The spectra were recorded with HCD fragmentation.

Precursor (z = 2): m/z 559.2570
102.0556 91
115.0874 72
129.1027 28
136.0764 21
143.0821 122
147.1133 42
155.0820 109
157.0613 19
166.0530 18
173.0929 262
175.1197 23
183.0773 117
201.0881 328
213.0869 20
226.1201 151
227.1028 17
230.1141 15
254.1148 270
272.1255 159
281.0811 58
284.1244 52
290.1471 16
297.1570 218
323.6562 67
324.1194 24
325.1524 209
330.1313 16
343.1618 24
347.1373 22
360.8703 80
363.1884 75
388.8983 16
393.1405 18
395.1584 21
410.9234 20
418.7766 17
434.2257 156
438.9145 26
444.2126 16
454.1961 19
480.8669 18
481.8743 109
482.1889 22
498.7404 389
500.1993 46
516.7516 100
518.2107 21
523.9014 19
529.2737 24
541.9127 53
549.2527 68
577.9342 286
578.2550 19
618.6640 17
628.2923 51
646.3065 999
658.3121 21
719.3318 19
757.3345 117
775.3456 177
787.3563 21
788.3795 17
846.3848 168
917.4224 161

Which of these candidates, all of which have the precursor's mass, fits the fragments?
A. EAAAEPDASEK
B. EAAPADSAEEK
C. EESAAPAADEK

A, namely EAAAEPDASEK. b and y ions matched to peaks: 12 for A, 5 for B and 1 for C.

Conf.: secure
Fragment annotation: 102.0556 a1 | 115.0874 internal-AA-CO | 129.1027 y1-H2O | 143.0821 internal-AA | 147.1133 y1 | 173.0929 a2 | 183.0773 b2-H2O | 201.0881 b2 | 213.0869 internal-PD | 227.1028 internal-EP | 254.1148 b3-H2O | 272.1255 b3 | 284.1244 internal-PDA | 323.6562 y6²⁺ | 325.1524 b4-H2O | 343.1618 b4 | 363.1884 y3 | 434.2257 y4 | 454.1961 b5-H2O | 500.1993 internal-PDASE | 549.2527 y5 | 628.2923 y6-H2O | 646.3065 y6 | 757.3345 y7-H2O | 775.3456 y7 | 846.3848 y8 | 917.4224 y9